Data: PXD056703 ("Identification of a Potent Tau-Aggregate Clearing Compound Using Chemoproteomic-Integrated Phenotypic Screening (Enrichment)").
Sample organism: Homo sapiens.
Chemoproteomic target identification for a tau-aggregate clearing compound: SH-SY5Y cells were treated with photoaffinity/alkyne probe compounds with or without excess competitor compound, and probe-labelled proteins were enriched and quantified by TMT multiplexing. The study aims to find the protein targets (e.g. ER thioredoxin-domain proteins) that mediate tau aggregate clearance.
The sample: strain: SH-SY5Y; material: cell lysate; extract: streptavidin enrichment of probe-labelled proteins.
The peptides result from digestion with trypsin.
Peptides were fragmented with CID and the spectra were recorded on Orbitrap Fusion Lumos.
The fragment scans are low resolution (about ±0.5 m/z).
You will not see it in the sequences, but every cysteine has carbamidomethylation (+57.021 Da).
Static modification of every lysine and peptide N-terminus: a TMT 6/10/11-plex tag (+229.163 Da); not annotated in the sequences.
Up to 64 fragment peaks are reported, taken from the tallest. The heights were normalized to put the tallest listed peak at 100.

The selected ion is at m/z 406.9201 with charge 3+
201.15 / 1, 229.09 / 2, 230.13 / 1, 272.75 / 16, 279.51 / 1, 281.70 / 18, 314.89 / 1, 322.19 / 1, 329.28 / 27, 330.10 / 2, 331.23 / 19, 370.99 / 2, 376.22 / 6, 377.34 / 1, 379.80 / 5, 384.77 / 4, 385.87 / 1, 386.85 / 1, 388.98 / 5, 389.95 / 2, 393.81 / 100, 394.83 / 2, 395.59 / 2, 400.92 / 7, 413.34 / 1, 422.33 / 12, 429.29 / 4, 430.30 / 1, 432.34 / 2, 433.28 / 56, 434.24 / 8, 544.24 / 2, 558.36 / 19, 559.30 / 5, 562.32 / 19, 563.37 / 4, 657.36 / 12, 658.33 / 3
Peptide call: ISQVDAK (prob. 80%); or LSQVDAK (prob. 10%)
The sequence fits with Ile and with Leu.
Fragment annotation for the leading candidate:
m/z 376.22: y1
m/z 562.32: y3
m/z 281.70: y3^2
m/z 331.23: y4^2
m/z 395.59: y5^2
m/z 558.36: b3
m/z 657.36: b4
m/z 329.28: b4^2
m/z 422.33: b6^2
m/z 429.29: y2-18
m/z 400.92: parent-18^3
m/z 377.34: y1+i
m/z 559.30: b3+i
m/z 563.37: y3+i
m/z 658.33: b4+i